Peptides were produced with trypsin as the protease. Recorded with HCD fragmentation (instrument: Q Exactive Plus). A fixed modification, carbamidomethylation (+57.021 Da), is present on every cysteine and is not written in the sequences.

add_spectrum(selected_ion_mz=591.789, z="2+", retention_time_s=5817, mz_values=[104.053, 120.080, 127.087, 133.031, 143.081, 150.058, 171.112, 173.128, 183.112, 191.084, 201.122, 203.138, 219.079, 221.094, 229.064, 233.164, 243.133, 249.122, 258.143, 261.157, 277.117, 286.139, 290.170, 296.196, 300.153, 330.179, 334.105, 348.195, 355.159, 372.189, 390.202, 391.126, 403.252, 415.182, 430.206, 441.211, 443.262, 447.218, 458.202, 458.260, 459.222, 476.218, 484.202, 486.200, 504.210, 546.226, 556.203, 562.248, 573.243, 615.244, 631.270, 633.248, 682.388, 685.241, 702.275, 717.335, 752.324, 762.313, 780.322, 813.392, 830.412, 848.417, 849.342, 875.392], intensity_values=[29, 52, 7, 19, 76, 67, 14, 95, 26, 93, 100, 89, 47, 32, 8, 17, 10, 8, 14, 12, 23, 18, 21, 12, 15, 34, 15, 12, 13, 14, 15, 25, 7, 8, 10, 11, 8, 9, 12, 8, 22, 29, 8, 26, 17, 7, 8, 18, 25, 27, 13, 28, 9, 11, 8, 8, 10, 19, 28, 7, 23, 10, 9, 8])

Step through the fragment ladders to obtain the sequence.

Since the precursor at m/z 591.789 has charge 2+, its neutral mass is 1181.563 Da.

The y-ion series, read from the C-terminus, with a start of 19.018 (water plus a proton):
y2 203.138: +184.120 = a gap consistent with A + L/I
y3 290.170: +87.032 = S
y4 403.252: +113.082 = L/I
Remaining mass between the last y ion and MH+: 779.32 = unidentified residues

b ladder as read from the N-terminus, with a proton (1.007) as the base:
b2 219.079: +218.072 = a gap consistent with A + M(+15.99), or M + S
b3 334.105: +115.026 = D
b4 391.126: +57.021 = G
b5 504.210: +113.084 = L/I
b6 633.248: +129.038 = E
b7 780.322: +147.074 = F

What the steps support is {218.072}DGLEFLS{184.120}; they leave the rest open. L stands for leucine or isoleucine, which have the same mass.

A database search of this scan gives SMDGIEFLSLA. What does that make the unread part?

Gap 218.072 -> SM (218.073)
Gap 184.120 -> LA (184.121)
The peptide's calculated mass is 1181.564 Da.

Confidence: high, 99%
Identified fragments: 203.138 -> y2 +LA, 290.170 -> y3 +S, 403.252 -> y4 +L, 219.079 -> b2 +SM, 334.105 -> b3 +D, 391.126 -> b4 +G, 504.210 -> b5 +I, 633.248 -> b6 +E, 780.322 -> b7 +F, 486.200 -> b5-18, 615.244 -> b6-18, 762.313 -> b7-18, 875.392 -> b8-18, 191.084 -> a2, 476.218 -> a5, 752.324 -> a7, 286.139 -> int. DGI, 300.153 -> int. GIE, 372.189 -> int. IEF-18, 390.202 -> int. IEF, 415.182 -> int. DGIE, 447.218 -> int. GIEF, 104.053 -> imm M, 120.080 -> imm F